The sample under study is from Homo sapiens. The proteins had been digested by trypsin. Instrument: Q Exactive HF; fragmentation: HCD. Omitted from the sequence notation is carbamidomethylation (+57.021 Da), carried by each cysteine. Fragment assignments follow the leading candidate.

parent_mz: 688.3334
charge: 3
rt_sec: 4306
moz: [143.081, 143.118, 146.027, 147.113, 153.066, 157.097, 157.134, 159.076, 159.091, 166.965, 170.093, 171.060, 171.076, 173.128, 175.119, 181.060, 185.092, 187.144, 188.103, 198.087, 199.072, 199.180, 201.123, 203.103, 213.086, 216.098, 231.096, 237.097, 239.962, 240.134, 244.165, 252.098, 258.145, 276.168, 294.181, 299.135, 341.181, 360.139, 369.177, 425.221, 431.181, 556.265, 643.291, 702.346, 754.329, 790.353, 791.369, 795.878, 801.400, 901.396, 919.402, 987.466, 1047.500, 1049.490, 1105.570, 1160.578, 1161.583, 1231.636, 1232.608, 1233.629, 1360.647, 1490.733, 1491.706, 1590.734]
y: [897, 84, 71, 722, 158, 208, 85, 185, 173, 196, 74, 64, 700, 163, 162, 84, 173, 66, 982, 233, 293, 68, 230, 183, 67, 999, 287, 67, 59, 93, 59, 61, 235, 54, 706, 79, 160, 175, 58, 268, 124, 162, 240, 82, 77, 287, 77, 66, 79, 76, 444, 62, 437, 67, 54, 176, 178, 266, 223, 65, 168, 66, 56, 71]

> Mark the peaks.
147.113  y1+ +K
294.181  y2+ +F
425.221  y3+ +M
556.265  y4+ +M
643.291  y5+ +S
790.353  y6+ +F
919.402  y7+ +E
1047.500  y8+ +K
1160.578  y9+ +L
1231.636  y10+ +A
1360.647  y11+ +E
1590.734  y13+ +TE
795.878  y13++
216.098  b2+ +NT
276.168  y2-H2O+
901.396  y7-H2O+
198.087  b2-H2O+
199.072  b2-NH3+
299.135  b3-H2O+
702.346  b13-NH3++
188.103  a2+
157.097  int(GV)
159.076  int(TG)
173.128  int(VT-CO)
185.092  int(TT-H2O)
201.123  int(VT)
203.103  int(TT)
213.086  int(TE-H2O)
231.096  int(TE)
240.134  int(KE-H2O)
258.145  int(KE)
360.139  int(TEE)
1161.583  y9+ M+1

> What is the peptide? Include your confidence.
NTTGVTEEALKEFSMMFK (confidence 0.99)

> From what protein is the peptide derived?
Spectrin alpha chain, non-erythrocytic 1 (SPTAN1, Q13813), residues 2316 to 2333.

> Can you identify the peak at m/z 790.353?
Peak m/z 790.353 -> y6+: the last 6 residues (FSMMFK), charge 1+.

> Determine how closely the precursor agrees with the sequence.
theoretical_mz=688.3323; error=+1.6 ppm.